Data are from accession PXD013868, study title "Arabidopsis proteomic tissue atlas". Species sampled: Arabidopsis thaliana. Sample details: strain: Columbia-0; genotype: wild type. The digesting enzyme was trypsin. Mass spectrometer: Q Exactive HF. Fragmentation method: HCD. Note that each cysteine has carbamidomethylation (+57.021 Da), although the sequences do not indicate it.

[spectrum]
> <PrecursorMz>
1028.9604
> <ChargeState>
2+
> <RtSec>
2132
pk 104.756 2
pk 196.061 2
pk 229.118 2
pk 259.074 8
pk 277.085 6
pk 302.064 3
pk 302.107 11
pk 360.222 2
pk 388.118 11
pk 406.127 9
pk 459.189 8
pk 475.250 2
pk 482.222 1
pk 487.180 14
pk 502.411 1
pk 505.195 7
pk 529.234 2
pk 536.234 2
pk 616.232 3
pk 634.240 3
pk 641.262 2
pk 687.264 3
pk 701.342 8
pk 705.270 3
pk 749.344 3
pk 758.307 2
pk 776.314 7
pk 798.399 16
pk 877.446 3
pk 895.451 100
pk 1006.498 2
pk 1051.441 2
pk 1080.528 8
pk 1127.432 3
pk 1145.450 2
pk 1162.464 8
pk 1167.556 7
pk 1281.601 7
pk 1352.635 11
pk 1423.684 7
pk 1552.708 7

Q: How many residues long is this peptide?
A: Its length is 19 residues.

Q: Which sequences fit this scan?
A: EM[Oxidation]EVEAANSGQPPPEDNVK
Estimated probability: 99%

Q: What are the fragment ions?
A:
  229.118 int. EV
  259.074 b2-H2O
  277.085 b2
  360.222 y3
  388.118 b3-H2O
  406.127 b3
  475.250 y4
  487.180 b4-H2O
  505.195 b4
  536.234 int. PPPED
  616.232 b5-H2O
  634.240 b5
  687.264 b6-H2O
  701.342 y6
  705.270 b6
  758.307 b7-H2O
  776.314 b7
  798.399 y7
  877.446 y8-H2O
  895.451 y8
  1006.498 y9-NH3
  1080.528 y10
  1145.450 b11-NH3
  1162.464 b11
  1167.556 y11
  1281.601 y12
  1352.635 y13
  1423.684 y14
  1552.708 y15